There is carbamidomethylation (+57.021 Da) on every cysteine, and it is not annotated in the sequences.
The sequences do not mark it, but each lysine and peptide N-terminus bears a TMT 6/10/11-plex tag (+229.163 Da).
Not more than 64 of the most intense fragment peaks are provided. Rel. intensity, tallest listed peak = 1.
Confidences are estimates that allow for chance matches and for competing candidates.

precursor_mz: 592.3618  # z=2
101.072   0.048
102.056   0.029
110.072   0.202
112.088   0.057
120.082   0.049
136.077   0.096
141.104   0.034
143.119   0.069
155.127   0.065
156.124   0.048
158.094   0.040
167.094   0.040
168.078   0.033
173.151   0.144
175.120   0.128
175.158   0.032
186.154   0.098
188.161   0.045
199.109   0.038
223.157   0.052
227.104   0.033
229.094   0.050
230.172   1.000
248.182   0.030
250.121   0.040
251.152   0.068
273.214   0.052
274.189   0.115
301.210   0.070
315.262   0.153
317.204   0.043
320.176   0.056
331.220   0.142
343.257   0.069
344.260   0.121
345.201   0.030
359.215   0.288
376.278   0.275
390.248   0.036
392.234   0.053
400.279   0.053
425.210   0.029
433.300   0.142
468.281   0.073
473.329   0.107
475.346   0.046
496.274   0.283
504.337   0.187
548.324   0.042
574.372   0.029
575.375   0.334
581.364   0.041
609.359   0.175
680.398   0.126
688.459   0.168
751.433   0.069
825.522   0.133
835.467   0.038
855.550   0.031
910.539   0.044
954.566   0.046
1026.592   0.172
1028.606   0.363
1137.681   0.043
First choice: EHLAAGK (prob. 0.99)
Mods: only the fixed ones | Elemental formula: C47[13C]8H92N12[15N]2O14 | Monoisotopic mass: 1182.7127 Da | Mass error: -3.0 ppm | Intensity explained: 54% | Bond coverage: 6 of 6 | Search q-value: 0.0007 | Source protein: Arginine biosynthesis bifunctional protein ArgJ (argJ, Q0K6N4) | Residues: 66-72 | Species: Cupriavidus necator | Residues the ladder does not order: none
Interpreted peaks: imm E (102.056); imm H (110.072); cleaved tag (230.172); a1 (331.220); b1 (359.215); y1 (376.278); y2 (433.300); a2 (468.281); b2 (496.274); y3 (504.337); y4 (575.375); a3 (581.364); b3 (609.359); b4 (680.398); y5 (688.459); b5 (751.433); y6 (825.522)

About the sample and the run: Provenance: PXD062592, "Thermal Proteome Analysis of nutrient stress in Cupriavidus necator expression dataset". The sample is from Cupriavidus necator H16. Conditions of this sample: strain: H16; material: cells. Peptides were produced with trypsin as the protease. The experiment used Q Exactive as its mass spectrometer. The peak lists were processed by MaxQuant, which moves fragments of known charge to their 1+ m/z.